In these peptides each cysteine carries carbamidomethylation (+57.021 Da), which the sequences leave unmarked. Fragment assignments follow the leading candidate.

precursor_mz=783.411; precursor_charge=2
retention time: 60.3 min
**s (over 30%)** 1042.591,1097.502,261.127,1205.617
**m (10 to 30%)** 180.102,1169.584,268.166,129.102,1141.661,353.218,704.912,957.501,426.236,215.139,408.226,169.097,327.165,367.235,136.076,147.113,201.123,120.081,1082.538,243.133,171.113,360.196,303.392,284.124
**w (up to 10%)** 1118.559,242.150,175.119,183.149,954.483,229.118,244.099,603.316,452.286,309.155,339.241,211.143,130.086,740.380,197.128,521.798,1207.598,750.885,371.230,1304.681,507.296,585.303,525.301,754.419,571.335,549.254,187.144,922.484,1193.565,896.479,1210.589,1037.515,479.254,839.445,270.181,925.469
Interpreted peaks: 129.102 (y1-H2O+) | 215.139 (a2+) | 136.076 (imm. Y) | 147.113 (y1+) | 1082.538 (y9+) | 243.133 (b2+) | 954.483 (y8+) | 130.086 (y1-NH3+) | 740.380 (y6+) | 1193.565 (y10-NH3+) | 1210.589 (y10+) | 839.445 (y7+)
Top hit: ELLQQDVESLTYK (0.90)
Modified residues: none | Matched intensity: 15% | Bonds covered: 7 of 12 | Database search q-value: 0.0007

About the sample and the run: Protease used: trypsin. Fragmentation = HCD.